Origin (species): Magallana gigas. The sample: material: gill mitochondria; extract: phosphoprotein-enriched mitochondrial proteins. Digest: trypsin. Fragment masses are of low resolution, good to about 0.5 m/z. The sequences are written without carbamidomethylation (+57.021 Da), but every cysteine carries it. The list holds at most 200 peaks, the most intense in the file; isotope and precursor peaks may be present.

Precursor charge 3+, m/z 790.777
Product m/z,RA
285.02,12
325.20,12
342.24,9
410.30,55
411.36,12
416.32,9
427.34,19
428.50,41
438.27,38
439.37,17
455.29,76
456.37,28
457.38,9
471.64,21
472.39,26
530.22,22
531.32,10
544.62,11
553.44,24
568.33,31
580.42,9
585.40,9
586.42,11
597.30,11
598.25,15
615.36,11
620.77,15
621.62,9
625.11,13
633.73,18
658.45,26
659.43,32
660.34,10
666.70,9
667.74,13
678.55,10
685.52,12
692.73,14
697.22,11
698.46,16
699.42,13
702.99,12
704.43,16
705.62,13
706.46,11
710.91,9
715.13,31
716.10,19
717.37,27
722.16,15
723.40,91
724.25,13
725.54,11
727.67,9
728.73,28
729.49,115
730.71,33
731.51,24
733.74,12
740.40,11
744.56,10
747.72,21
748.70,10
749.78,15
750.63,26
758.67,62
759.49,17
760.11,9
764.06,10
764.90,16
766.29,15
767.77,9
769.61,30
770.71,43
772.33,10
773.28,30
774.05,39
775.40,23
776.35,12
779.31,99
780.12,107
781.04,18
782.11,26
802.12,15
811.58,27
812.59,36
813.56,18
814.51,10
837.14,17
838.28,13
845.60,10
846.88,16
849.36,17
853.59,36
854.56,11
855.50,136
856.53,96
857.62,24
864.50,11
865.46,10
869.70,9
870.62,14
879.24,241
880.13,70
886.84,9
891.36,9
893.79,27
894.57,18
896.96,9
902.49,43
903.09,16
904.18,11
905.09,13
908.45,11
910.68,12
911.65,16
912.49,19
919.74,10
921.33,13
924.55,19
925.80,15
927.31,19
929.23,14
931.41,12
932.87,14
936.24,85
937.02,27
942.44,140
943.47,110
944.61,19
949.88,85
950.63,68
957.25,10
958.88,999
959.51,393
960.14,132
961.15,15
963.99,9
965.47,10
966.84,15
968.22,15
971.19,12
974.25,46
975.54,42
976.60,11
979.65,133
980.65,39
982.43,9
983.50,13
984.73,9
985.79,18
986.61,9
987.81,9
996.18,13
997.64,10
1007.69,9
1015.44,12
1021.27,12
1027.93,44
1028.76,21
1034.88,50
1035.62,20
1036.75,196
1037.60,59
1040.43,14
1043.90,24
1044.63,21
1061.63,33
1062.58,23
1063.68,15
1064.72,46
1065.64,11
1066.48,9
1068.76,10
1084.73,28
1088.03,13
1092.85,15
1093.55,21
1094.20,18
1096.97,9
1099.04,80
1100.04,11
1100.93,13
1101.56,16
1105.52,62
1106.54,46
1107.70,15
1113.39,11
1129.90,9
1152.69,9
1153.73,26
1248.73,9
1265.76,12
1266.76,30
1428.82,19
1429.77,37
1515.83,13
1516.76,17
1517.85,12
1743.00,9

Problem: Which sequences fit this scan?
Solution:
1. GLNGIPLFVQLLYSPVENIQR [99%]

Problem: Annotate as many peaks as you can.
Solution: 530.22 y4, 659.43 y5, 855.50 y7, 428.50 y7++, 942.44 y8, 1105.52 y9, 553.44 y9++, 780.12 y13++, 853.59 y14++, 958.88 y16++, 1043.90 y18++, 455.29 b5, 812.59 b8, 715.13 b13++, 1099.04 b20++, 438.27 b5-NH3, 949.88 y16-H2O++ or y16-NH3++, 456.37 b5 M+1, 531.32 y4 M+1, 660.34 y5 M+1, 813.56 b8 M+1, 1106.54 y9 M+1

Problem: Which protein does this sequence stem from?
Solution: Catenin beta (CGI_10013025, K1QWZ8), residues 602 to 622; number of other genes with the same peptide: 4.

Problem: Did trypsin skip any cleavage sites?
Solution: There are none.